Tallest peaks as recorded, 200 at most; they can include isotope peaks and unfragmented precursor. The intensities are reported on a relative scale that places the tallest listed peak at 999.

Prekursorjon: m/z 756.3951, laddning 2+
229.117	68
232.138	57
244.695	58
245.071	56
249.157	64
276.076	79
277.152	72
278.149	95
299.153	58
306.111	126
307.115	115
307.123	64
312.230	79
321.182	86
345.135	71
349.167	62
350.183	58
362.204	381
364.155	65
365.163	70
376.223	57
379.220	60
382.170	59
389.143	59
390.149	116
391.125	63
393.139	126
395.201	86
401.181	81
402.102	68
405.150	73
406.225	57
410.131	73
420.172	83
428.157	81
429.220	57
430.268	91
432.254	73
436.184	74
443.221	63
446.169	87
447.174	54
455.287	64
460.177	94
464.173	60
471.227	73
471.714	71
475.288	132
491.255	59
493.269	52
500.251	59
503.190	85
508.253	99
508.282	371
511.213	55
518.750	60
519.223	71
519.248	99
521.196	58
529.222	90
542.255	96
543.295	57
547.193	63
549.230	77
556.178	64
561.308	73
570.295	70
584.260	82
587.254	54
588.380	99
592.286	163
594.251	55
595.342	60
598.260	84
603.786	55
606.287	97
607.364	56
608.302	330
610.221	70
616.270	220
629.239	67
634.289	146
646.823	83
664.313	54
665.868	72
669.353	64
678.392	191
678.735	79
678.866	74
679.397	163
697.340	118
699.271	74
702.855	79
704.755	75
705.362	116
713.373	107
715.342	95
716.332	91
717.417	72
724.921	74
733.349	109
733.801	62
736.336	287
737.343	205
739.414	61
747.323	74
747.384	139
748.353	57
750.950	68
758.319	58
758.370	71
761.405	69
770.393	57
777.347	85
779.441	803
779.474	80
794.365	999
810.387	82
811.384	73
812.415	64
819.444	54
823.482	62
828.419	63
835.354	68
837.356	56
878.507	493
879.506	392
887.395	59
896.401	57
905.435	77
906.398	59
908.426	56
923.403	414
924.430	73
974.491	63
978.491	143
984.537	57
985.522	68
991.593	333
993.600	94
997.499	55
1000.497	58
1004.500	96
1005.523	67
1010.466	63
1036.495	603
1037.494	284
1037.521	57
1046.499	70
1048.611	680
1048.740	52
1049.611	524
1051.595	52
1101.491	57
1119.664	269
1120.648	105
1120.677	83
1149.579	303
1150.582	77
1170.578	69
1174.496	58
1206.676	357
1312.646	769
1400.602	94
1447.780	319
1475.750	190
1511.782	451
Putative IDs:
1. TGM[Oxidation]SAGLVTAVLYGR	very strong
Error: -3.8 ppm
Bond coverage: 11 of 14
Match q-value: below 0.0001
Labelled peaks: 232.138: y2, 306.111: b3, 376.223: internal VLY, 393.139: b4, 395.201: y3, 436.184: a5, 446.169: b5-H2O, 447.174: b5-H2O 13C, 464.173: b5, 491.255: y4-NH3, 503.190: b6-H2O, 508.282: y4, 521.196: b6, 606.287: a7, 607.364: y5, 616.270: b7-H2O, 634.289: b7, 669.353: b8-CH4SO, 678.392: y6, 679.397: y6 13C, 705.362: a8, 715.342: b8-H2O, 733.349: b8, 747.384: precursor-H2O^2+, 779.441: y7, 878.507: y8, 879.506: y8 13C, 905.435: b10, 991.593: y9, 1004.500: b11, 1048.611: y10, 1049.611: y10 13C, 1119.664: y11, 1206.676: y12, 1511.782: precursor
Another precursor seems to contribute: VVYLLEGETWSSK [z=2] - 362.204: b3, 475.288: b4, 608.302: y5, 717.417: b6, 737.343: y6, 794.365: y7, 923.403: y8, 1036.495: y9, 1149.579: y10

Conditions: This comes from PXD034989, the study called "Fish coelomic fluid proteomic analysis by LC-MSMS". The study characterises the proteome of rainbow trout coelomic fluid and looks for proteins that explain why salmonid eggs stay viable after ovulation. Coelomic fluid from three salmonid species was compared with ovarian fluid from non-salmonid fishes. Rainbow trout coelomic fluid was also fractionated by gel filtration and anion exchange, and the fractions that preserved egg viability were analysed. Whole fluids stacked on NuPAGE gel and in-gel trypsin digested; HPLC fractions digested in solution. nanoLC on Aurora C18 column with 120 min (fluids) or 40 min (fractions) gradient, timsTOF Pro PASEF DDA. The digestion used trypsin. The instrument was timsTOF Pro.